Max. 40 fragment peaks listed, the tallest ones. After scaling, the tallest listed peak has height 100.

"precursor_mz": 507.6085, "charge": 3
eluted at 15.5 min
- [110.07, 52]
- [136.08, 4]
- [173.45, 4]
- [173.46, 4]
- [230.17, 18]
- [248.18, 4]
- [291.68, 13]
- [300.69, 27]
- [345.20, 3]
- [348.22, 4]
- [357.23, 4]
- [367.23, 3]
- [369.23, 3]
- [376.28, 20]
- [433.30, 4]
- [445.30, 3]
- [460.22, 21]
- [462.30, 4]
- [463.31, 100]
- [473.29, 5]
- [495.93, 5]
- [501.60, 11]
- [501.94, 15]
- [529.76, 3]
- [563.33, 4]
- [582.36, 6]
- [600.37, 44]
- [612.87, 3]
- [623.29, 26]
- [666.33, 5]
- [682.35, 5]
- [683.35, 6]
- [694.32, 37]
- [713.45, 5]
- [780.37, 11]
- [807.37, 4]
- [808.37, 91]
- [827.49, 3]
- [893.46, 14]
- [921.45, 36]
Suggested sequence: (tmt)-DDYANLHSK(tmt) (prob. 0.99)
Formula: C61[13C]8H107N15[15N]2O21 | Monoisotopic mass: 1519.8037 Da | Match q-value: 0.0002 | Protein: Geranylgeranyl pyrophosphate synthase (GGPS1, O95749) | Residues: 188-196 | Protein's organism: Homo sapiens | Neutral mass: 1519.804 Da | Order not shown by the fragments: none
What each peak is:
- [110.07, 52] = Imm-H
- [136.08, 4] = Imm-Y
- [173.45, 4] = ?
- [173.46, 4] = ?
- [230.17, 18] = whole tag
- [248.18, 4] = ?
- [291.68, 13] = y3-H2O 2+
- [300.69, 27] = y3 2+
- [345.20, 3] = b1
- [348.22, 4] = y4-H2O 2+
- [357.23, 4] = y4 2+
- [367.23, 3] = ?
- [369.23, 3] = ?
- [376.28, 20] = y1
- [433.30, 4] = ?
- [445.30, 3] = y2-H2O
- [460.22, 21] = b2
- [462.30, 4] = ?
- [463.31, 100] = y2
- [473.29, 5] = ?
- [495.93, 5] = ?
- [501.60, 11] = parent-H2O 3+
- [501.94, 15] = parent-NH3 3+
- [529.76, 3] = b7 2+
- [563.33, 4] = ?
- [582.36, 6] = y3-H2O
- [600.37, 44] = y3
- [612.87, 3] = ?
- [623.29, 26] = b3
- [666.33, 5] = a4
- [682.35, 5] = ?
- [683.35, 6] = ?
- [694.32, 37] = b4
- [713.45, 5] = y4
- [780.37, 11] = a5
- [807.37, 4] = ?
- [808.37, 91] = b5
- [827.49, 3] = y5
- [893.46, 14] = a6
- [921.45, 36] = b6

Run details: The sample was sourced from Homo sapiens. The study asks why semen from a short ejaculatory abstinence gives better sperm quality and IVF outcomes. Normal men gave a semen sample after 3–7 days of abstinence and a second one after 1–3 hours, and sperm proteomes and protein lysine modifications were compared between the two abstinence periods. Enzyme: trypsin. The fragmentation method was HCD, and the measurements were made on Orbitrap Fusion.